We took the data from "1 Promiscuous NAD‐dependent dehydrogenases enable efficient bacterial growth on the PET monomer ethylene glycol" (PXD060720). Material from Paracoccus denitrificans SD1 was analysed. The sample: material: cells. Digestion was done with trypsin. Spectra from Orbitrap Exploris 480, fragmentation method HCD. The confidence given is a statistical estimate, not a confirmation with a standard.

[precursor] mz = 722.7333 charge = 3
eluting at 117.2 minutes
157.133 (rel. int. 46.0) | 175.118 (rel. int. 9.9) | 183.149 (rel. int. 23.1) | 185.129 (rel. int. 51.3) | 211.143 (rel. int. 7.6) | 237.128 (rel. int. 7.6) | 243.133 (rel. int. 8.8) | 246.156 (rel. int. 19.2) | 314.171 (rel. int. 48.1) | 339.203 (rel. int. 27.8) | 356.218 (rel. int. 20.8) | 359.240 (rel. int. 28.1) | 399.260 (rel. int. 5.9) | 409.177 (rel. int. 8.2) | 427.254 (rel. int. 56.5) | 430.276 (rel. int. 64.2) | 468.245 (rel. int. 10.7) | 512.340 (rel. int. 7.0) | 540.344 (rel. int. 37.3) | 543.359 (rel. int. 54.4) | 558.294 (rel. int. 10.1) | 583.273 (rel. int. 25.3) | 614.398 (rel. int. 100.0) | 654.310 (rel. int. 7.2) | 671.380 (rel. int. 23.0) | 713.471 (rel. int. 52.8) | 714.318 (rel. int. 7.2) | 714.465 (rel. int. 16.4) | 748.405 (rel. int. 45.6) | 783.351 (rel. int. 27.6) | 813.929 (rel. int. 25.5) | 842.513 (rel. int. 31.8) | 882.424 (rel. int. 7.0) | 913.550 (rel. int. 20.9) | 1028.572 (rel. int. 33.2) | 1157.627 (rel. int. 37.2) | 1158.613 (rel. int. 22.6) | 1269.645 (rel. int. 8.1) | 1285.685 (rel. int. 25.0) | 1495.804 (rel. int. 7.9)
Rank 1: AIELLMPLQEDAEVALALAR
How sure: very strong, 99%
Modifications: none
Elemental formula: C96H164N24O30S
Monoisotopic mass: 2165.1766 Da
Error: +0.7 ppm
Backbone bonds with an ion: 17 of 19
Measured neutral mass: 2165.178 Da
Residues the ladder does not order: A1-I2, P7-L8
Peaks accounted for: a2 157.13, y1 175.12, internal-PL-CO 183.15, b2 185.13, internal-PL 211.14, internal-IE 243.13, y2 246.16, b3 314.17, internal-PLQ 339.20, internal-IEL 356.22, y3 359.24, a4 399.26, b4 427.25, y4 430.28, internal-PLQE 468.25, a5 512.34, b5 540.34, y5 543.36, internal-PLQED 583.27, y6 614.40, internal-PLQEDA 654.31, b6 671.38, y7 713.47, y14^2 748.41, y15^2 813.93, y8 842.51, y9 913.55, y10 1028.57, y11 1157.63, y12 1285.69, y14 1495.80